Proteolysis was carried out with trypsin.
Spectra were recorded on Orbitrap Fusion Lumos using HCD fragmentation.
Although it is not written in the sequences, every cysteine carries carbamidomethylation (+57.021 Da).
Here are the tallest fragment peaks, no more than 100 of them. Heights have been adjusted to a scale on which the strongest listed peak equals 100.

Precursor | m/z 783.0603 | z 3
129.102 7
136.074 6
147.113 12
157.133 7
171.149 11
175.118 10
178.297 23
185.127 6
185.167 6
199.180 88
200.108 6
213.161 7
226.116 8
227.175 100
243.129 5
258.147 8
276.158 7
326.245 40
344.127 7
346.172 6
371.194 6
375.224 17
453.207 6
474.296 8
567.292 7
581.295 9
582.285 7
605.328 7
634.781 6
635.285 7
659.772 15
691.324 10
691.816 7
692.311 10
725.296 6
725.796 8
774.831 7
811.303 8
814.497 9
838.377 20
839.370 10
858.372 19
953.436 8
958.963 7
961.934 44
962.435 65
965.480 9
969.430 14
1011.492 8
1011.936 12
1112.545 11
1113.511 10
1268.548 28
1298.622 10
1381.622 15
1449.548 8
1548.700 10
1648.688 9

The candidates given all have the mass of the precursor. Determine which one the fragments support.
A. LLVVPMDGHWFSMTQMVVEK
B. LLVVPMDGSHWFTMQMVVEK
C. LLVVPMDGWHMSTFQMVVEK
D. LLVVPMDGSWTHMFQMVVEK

LLVVPMDGSHWFTMQMVVEK, option B. Match counts for b and y ions: 9 for A, 11 for B, 8 for C and 9 for D.

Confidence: near certain
Ions assigned: 227.175 (b2), 199.180 (a2), 962.435 (y16++ M+1), 961.934 (y16++), 326.245 (b3), 375.224 (y3), 147.113 (y1), 1112.545 (y9), 1298.622 (y10), 839.370 (y14-NH3++), 965.480 (y8), 258.147 (y2-H2O), 474.296 (y4), 953.436 (y16-NH3++), 129.102 (y1-H2O), 344.127 (internal PMD), 213.161 (internal LV), 605.328 (y5), 276.158 (y2), 185.167 (internal LV-CO)